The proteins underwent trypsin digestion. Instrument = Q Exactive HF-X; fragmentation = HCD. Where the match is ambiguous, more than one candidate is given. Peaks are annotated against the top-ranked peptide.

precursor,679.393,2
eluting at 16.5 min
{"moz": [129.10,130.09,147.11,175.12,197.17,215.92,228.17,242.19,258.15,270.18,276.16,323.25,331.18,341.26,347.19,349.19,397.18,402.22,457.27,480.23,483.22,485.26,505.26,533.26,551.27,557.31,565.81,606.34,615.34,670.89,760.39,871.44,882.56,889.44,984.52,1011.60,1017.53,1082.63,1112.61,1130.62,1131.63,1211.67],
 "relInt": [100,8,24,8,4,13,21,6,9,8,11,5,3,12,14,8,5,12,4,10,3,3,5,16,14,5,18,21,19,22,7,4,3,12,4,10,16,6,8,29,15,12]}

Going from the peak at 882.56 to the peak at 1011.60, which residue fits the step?
The spacing of 129.04 matches glutamate (E), whose residue mass is 129.04.

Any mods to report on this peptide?
No modifications to list.

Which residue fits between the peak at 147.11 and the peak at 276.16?
The step is 129.05; glutamate (E) has residue mass 129.04 and matches it.

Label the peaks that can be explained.
y1-H2O+ (129.10) | y1-NH3+ (130.09) | y1+ (147.11) | b2+ (228.17) | internal-KL (242.19) | y2-H2O+ (258.15) | y2+ (276.16) | b3-H2O+ (323.25) | b3+ (341.26) | y3+ (347.19) | y9++ (565.81) | b10++ (606.34) | parent-NH3++ (670.89) | y6+ (760.39) | y7-H2O+ (871.44) | b7+ (882.56) | y7+ (889.44) | b8+ (1011.60) | y8+ (1017.53) | b9+ (1082.63) | y9-H2O+ (1112.61) | y9+ (1130.62) | b10+ (1211.67)

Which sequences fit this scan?
VKLKERQEAEK
Confidence: confident
Alternative assignments: none

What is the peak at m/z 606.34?
The ion at m/z 606.34 is b10++, corresponding to the first 10 residues (VKLKERQEAE), charge 2+.

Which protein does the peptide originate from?
U2 small nuclear ribonucleoprotein A' (Snrpa1, P57784), residues 150 to 160.

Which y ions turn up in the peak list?
y1, y2, y3, y6, y7, y8 and y9.